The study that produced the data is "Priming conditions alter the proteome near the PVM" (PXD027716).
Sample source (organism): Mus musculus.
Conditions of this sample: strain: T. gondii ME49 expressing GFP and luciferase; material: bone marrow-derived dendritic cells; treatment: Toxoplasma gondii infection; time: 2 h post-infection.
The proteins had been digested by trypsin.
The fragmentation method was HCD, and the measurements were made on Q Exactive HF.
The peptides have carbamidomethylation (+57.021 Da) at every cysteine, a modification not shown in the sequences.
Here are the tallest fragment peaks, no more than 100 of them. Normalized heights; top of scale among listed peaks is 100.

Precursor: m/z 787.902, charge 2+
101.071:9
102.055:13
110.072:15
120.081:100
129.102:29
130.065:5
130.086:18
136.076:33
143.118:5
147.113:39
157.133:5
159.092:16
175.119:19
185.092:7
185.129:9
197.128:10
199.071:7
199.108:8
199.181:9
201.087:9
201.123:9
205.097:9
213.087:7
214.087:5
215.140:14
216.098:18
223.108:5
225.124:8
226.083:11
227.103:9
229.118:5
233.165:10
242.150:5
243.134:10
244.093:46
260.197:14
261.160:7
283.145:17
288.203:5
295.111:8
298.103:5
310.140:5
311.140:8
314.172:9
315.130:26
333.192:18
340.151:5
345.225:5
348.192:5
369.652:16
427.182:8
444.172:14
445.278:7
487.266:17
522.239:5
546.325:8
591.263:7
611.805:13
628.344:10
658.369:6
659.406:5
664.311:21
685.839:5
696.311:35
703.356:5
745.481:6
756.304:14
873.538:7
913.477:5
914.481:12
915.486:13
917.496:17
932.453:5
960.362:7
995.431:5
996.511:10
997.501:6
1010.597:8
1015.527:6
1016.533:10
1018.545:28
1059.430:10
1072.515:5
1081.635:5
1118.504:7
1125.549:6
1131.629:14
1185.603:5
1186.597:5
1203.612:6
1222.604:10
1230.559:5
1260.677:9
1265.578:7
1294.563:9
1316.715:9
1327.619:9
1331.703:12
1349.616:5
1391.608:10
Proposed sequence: NEAELTEELTNAIK
Chance of being right: 0.99
Calculated mass: 1573.7835 Da; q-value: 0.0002; Species: Mus musculus
Ions assigned:
| m/z | ion |
|---|---|
| 102.055 | imm E |
| 129.102 | y1-H2O |
| 130.086 | y1-NH3 |
| 147.113 | y1 |
| 216.098 | a2 |
| 226.083 | b2-H2O |
| 244.093 | b2 |
| 260.197 | y2 |
| 298.103 | b3-NH3 |
| 314.172 | int. AEL |
| 315.130 | b3 |
| 444.172 | b4 |
| 445.278 | y4 |
| 546.325 | y5 |
| 659.406 | y6 |
| 917.496 | y8 |
| 1018.545 | y9 |
| 1131.629 | y10 |
| 1260.677 | y11 |
| 1331.703 | y12 |